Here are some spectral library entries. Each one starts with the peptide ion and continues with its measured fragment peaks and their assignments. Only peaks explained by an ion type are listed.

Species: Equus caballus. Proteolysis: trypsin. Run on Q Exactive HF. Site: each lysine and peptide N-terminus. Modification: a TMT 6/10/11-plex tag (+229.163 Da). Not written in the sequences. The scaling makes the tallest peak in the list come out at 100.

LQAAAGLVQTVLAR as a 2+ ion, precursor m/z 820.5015
158.0922 11 y1-NH3
175.1188 42 y1
229.1297 9 y2-NH3
230.1699 100 whole tag
315.2589 52 a1
342.2131 11 y3-NH3
343.2542 57 b1
471.3125 47 b2
514.3551 15 a3
542.3494 27 b3
559.3532 11 y5
613.3879 24 b4
684.4236 16 b5
687.4179 11 y6
741.4456 30 b6
786.4832 9 y7
811.9915 9 p-NH3++
854.5264 33 b7
953.5976 34 b8
956.5862 17 y9
1027.6248 32 y10
1098.6642 38 y11
1169.7023 40 y12
1280.7385 11 y13-NH3
1297.7568 41 y13
Confidence in the match: 99%